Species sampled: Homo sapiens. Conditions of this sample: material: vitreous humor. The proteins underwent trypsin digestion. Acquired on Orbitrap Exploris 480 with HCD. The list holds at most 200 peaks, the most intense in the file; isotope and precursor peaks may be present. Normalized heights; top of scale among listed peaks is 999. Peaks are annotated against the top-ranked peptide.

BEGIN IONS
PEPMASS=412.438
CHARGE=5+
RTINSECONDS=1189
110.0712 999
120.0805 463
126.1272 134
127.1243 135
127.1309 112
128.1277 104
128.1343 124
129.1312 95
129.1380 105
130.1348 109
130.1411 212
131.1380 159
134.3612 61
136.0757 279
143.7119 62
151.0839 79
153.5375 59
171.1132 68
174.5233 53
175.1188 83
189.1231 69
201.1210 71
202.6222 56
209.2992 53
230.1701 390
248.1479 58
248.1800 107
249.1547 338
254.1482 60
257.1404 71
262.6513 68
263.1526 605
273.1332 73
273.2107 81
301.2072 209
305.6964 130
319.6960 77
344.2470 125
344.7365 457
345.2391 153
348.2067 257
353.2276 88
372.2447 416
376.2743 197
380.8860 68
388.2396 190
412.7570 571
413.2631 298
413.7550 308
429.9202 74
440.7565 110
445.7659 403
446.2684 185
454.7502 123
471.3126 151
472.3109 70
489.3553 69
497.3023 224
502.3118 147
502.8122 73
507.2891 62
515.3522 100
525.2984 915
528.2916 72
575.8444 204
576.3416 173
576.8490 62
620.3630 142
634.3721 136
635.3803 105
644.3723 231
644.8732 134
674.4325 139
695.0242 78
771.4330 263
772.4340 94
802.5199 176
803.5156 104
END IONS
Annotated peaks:
110.0712	immonium H
120.0805	immonium F
344.7365	y4 2+
372.2447	b2
445.7659	y6 2+
230.1701	whole tag
136.0757	immonium Y
771.4330	b5
644.3723	y9 2+
130.1411	tag reporter
301.2072	b1
575.8444	y8 2+
376.2743	y1
446.2684	y6 2+ isotope
576.3416	y8 2+ isotope
131.1380	tag reporter
345.2391	y4 2+ isotope
471.3126	b3
502.3118	y7 2+
634.3721	b4
127.1243	tag reporter
126.1272	tag reporter
644.8732	y9 2+ isotope
344.2470	a2
128.1343	tag reporter
454.7502	b6 2+
127.1309	tag reporter
130.1348	tag reporter
635.3803	b4 isotope
129.1380	tag reporter
128.1277	tag reporter
515.3522	y2-NH3
129.1312	tag reporter
772.4340	b5 isotope
273.2107	a1
429.9202	y9 3+
502.8122	y7 2+ isotope
171.1132	AV internal
Possible sequences:
1) (+229.16)-AAVYHHFISDGVRK(+229.16): 0.99
Modified residues: a TMT 6/10/11-plex tag on the N-terminus and a TMT 6/10/11-plex tag on K14
Molecular formula: C89[13C]8H150N24[15N]2O23
Theoretical neutral mass: 2057.1576 Da
Share of listed intensity explained: 55%
Bond coverage: 10 of 13
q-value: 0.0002
Measured neutral mass: 2057.154 Da